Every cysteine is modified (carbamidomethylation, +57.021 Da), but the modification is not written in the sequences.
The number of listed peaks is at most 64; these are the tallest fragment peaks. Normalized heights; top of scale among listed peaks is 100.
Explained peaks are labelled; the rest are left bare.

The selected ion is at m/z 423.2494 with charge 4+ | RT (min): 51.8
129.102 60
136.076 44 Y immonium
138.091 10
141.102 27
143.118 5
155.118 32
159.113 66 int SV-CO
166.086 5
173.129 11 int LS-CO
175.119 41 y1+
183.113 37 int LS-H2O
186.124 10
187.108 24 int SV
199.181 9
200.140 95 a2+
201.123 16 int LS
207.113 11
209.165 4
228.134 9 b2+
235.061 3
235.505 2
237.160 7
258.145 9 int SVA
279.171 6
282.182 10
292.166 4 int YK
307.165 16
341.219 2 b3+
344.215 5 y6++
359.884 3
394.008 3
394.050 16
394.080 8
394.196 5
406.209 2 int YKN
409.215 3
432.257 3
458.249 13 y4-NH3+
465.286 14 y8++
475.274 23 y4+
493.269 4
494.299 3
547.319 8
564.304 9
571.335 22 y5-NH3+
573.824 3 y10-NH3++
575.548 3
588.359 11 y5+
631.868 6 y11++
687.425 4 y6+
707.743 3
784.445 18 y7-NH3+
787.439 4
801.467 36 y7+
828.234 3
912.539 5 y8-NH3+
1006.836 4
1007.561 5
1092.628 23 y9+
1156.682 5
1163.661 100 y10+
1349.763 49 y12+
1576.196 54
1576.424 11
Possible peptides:
1. NLLSVAYKNVIGSRR	secure, 99%
Modified residues: none; Calculated mass: 1688.9686 Da; Matched intensity: 65%; Backbone bonds with an ion: 11 of 14; From protein: 14-3-3 epsilon (Q9U491); Location: 43-57; Organism: Schistosoma mansoni; Measured neutral mass: 1688.968 Da; Order taken from the database: N1-L2, G12-R14

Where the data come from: The sample was obtained from Schistosoma mansoni. Sample conditions: material: esophageal fragment; time: adult, 45 days after mouse infection. Proteins were cut into peptides with trypsin.